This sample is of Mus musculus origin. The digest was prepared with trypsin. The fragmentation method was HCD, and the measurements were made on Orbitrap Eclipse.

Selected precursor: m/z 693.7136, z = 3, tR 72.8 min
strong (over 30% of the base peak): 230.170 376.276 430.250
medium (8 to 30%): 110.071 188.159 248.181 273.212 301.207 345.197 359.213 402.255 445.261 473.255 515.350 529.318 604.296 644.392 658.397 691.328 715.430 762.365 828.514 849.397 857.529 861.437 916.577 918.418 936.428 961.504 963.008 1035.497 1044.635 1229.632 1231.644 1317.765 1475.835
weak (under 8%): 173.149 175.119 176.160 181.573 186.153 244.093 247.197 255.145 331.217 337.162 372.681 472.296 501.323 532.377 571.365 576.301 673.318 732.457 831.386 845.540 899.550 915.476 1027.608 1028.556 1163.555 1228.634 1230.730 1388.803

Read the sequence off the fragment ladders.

For the precursor at m/z 693.7136 in charge state 3+, the neutral mass is 2078.119 Da.

Start at 19.018 (water plus a proton) and follow the y series from the C-terminus:
y1 376.276: +357.258 = K(+229.16)
y2 532.377: +156.101 = R
y4 732.457: +200.080 = perhaps A + E (order unknown)
y5 845.540: +113.083 = L/I
y6 916.577: +71.037 = A
y7 1044.635: +128.058 = Q
y? 1230.730: +186.095 = perhaps W, or S + V (order unknown)
y? 1317.765: +87.035 = S
y? 1388.803: +71.038 = A
y? 1475.835: +87.032 = S
Delta (MH+ - last y): 603.29 = an unresolved gap

Start at 1.007 (a proton) and follow the b series from the N-terminus:
b1 345.197: +344.190 = D with the terminal +229.16
b2 473.255: +128.058 = Q
b3 604.296: +131.041 = M
b4 691.328: +87.032 = S
b5 762.365: +71.037 = A
b6 849.397: +87.032 = S
b7 936.428: +87.031 = S
b8 1035.497: +99.069 = V
b9 1163.555: +128.058 = Q

Partial sequence: [+229.1629]-DQMSASSVQAL<gap 200.080>RK[+229.1629]. Read L as L or I.

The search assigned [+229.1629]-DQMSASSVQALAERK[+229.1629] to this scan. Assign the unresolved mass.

- AE: calculated 200.080, observed 200.080
Calculated mass 2078.120 Da; observed 2078.119 Da.

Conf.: high, 99%
Identified fragments: cleaved tag at 230.170, y1 at 376.276, b1 at 345.197, b2 at 473.255, b3 at 604.296, b4 at 691.328, b7 at 936.428, b7-18 at 918.418, b5 at 762.365, y4-17 at 715.430, b6 at 849.397, a2 at 445.261, y6 at 916.577, y3-17 at 644.392, y12 at 1475.835, y5-17 at 828.514, y10 at 1317.765, y7 at 1044.635, b8 at 1035.497, y2-17 at 515.350, b6-18 at 831.386, a3 at 576.301, y6-17 at 899.550, y9 at 1230.730, b4-18 at 673.318, b9 at 1163.555, y7-17 at 1027.608, y11 at 1388.803, y2 at 532.377, y4 at 732.457, y5 at 845.540